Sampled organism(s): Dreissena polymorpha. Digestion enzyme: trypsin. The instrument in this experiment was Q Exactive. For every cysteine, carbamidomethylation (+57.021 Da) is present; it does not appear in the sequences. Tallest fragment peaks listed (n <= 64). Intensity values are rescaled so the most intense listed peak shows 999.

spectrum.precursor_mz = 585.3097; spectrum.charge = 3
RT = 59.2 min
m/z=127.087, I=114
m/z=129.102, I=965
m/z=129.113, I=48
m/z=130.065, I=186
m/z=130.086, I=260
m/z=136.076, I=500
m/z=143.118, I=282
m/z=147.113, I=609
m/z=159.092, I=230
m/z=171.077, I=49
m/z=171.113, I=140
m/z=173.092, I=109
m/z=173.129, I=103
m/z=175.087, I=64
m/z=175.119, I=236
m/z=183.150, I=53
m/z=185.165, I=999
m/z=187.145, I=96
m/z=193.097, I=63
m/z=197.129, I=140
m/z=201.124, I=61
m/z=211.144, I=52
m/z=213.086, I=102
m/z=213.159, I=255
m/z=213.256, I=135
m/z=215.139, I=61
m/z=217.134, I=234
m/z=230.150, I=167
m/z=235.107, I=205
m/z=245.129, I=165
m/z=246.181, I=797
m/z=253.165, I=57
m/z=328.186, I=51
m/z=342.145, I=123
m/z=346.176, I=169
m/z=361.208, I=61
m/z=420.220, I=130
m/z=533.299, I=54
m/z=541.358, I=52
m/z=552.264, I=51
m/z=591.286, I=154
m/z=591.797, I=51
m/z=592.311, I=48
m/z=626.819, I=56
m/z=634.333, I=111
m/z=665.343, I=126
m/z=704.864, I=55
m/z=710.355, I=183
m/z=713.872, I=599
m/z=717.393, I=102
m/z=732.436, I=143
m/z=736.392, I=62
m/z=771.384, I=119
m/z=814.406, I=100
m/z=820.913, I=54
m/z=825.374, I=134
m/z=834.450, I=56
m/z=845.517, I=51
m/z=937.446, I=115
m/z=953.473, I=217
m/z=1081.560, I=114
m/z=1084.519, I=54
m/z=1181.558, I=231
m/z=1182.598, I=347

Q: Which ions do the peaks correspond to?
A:
147.113: y1
246.181: y2
361.208: y3
710.355: y5
825.374: y6
953.473: y7
1081.560: y8
665.343: y10^2
713.872: y11^2
771.384: y12^2
820.913: y13^2
213.159: b2
328.186: b3
129.102: y1-H2O
130.086: y1-NH3
704.864: y11-H2O^2
185.165: a2
213.086: int DP
217.134: int PF-CO
230.150: int TK
245.129: int PF
346.176: int PFT
717.393: int PFTKKD
136.076: imm(Y)
159.092: imm(W)

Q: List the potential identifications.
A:
1) IVDPFTKKDWYDVK (99%)

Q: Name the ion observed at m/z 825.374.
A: It is y6 at m/z 825.374: the last 6 residues (DWYDVK), charge 1+.

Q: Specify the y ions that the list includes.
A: y1, y2, y3, y5, y6, y7, y8, y10, y11, y12 and y13.

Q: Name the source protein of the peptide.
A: Small ribosomal subunit protein eS1 (DPMN_115966, A0A9D4KNV9), residues 21 to 34.

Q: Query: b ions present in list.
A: b2 and b3.